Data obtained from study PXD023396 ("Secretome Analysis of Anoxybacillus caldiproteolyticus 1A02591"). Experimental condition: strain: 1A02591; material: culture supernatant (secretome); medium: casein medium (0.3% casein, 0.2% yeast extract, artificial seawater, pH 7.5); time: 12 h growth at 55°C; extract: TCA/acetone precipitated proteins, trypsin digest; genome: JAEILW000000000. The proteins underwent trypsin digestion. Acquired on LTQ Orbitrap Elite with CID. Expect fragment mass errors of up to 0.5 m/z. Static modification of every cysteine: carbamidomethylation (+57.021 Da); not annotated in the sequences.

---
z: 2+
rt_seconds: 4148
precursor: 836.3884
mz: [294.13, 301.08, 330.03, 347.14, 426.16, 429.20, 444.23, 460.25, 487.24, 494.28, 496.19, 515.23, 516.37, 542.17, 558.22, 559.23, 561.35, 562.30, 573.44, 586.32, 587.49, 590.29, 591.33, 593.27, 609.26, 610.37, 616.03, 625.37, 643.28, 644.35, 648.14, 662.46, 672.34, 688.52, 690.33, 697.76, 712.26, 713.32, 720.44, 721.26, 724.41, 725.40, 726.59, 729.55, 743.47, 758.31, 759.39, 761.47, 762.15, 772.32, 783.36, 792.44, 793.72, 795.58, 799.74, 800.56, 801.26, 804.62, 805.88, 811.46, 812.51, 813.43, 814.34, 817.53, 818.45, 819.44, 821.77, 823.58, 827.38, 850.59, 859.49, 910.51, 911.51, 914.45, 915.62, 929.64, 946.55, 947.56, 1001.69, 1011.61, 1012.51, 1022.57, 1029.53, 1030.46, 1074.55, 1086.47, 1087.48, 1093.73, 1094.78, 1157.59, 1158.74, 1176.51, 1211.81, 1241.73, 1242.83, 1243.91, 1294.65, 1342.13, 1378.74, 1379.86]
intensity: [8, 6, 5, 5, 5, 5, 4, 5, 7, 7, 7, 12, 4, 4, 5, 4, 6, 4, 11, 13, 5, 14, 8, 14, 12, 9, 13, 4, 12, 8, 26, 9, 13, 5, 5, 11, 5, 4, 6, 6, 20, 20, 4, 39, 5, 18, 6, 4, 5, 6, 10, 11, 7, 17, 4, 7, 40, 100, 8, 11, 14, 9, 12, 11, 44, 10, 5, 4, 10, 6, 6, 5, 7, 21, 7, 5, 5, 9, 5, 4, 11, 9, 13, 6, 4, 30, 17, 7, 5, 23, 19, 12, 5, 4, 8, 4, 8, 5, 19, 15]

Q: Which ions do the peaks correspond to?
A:
- 294.13: y2
- 487.24: a4
- 496.19: y4
- 515.23: b4 or y9++
- 586.32: b5
- 587.49: b5 iso1
- 643.28: y5 or b6
- 729.55: y13++
- 758.31: b7
- 759.39: b7 iso1
- 813.43: y7
- 827.38: p-H2O++
- 859.49: b8
- 914.45: y8
- 915.62: y8 iso1
- 1012.51: y9-NH3 or b10-NH3
- 1029.53: b10 or y9
- 1086.47: y10
- 1087.48: y10 iso1
- 1157.59: y11
- 1158.74: y11 iso1
- 1176.51: b11
- 1294.65: y12
- 1378.74: b13
- 1379.86: b13 iso1

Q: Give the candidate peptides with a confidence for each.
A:
- TIYHAGDTGLFSDM(ox)K 0.99